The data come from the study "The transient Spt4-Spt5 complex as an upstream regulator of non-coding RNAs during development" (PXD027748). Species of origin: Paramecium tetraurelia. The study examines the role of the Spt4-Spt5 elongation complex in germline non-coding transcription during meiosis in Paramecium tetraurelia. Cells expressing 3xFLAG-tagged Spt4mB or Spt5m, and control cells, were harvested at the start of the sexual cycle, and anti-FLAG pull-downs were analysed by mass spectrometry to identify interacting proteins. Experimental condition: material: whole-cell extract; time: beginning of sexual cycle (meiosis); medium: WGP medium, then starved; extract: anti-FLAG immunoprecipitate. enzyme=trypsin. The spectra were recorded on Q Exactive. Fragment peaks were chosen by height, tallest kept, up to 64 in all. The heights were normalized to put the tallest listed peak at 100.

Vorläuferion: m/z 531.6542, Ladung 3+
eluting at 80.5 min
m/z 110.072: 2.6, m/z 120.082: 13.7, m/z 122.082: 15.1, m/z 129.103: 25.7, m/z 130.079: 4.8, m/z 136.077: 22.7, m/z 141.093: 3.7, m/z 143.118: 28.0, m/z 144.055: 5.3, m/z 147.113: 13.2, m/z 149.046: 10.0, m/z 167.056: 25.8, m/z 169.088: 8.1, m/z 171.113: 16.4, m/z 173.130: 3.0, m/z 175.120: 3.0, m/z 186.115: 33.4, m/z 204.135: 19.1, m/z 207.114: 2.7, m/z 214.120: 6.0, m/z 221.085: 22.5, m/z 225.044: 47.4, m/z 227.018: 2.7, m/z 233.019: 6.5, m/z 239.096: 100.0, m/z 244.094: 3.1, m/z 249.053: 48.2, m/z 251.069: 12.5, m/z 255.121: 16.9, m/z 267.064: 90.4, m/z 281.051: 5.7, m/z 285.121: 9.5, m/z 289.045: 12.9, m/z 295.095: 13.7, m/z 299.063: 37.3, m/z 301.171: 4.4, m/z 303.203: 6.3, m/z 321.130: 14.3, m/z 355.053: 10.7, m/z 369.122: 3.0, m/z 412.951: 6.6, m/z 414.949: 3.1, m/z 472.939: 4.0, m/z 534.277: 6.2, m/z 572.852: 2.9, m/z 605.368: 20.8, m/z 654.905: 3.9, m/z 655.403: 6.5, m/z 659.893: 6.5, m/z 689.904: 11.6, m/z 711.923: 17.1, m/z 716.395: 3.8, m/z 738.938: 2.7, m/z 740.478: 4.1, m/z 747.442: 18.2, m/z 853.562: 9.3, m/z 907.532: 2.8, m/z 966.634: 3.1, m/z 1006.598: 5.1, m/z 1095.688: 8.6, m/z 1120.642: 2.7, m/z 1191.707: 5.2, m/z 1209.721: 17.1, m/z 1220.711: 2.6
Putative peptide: VANVNEIIRPALVGK
Confidence: 0.99
PTMs: none
Theoretical neutral mass: 1591.9410 Da
Bond coverage: 11 of 14
Protein match: phosphopyruvate hydratase (GSPATT00019191001, Q3SEA7)
Species: Paramecium tetraurelia
Measured neutral mass: 1591.941 Da
What each peak is:
m/z 110.072: 2.6 [?], m/z 120.082: 13.7 [?], m/z 122.082: 15.1 [?], m/z 129.103: 25.7 [y(1)-H2O], m/z 130.079: 4.8 [?], m/z 136.077: 22.7 [?], m/z 141.093: 3.7 [?], m/z 143.118: 28.0 [a(2)], m/z 144.055: 5.3 [?], m/z 147.113: 13.2 [y(1)], m/z 149.046: 10.0 [?], m/z 167.056: 25.8 [?], m/z 169.088: 8.1 [?], m/z 171.113: 16.4 [b(2)], m/z 173.130: 3.0 [?], m/z 175.120: 3.0 [?], m/z 186.115: 33.4 [?], m/z 204.135: 19.1 [y(2)], m/z 207.114: 2.7 [?], m/z 214.120: 6.0 [?], m/z 221.085: 22.5 [?], m/z 225.044: 47.4 [?], m/z 227.018: 2.7 [?], m/z 233.019: 6.5 [?], m/z 239.096: 100.0 [?], m/z 244.094: 3.1 [?], m/z 249.053: 48.2 [?], m/z 251.069: 12.5 [?], m/z 255.121: 16.9 [?], m/z 267.064: 90.4 [?], m/z 281.051: 5.7 [?], m/z 285.121: 9.5 [?], m/z 289.045: 12.9 [?], m/z 295.095: 13.7 [?], m/z 299.063: 37.3 [?], m/z 301.171: 4.4 [?], m/z 303.203: 6.3 [y(3)], m/z 321.130: 14.3 [?], m/z 355.053: 10.7 [?], m/z 369.122: 3.0 [?], m/z 412.951: 6.6 [?], m/z 414.949: 3.1 [?], m/z 472.939: 4.0 [?], m/z 534.277: 6.2 [?], m/z 572.852: 2.9 [?], m/z 605.368: 20.8 [y(11) 2+], m/z 654.905: 3.9 [y(12) 2+], m/z 655.403: 6.5 [?], m/z 659.893: 6.5 [?], m/z 689.904: 11.6 [?], m/z 711.923: 17.1 [y(13) 2+], m/z 716.395: 3.8 [?], m/z 738.938: 2.7 [y(14)-NH3 2+], m/z 740.478: 4.1 [y(7)], m/z 747.442: 18.2 [y(14) 2+], m/z 853.562: 9.3 [y(8)], m/z 907.532: 2.8 [?], m/z 966.634: 3.1 [y(9)], m/z 1006.598: 5.1 [?], m/z 1095.688: 8.6 [y(10)], m/z 1120.642: 2.7 [?], m/z 1191.707: 5.2 [y(11)-H2O], m/z 1209.721: 17.1 [y(11)], m/z 1220.711: 2.6 [?]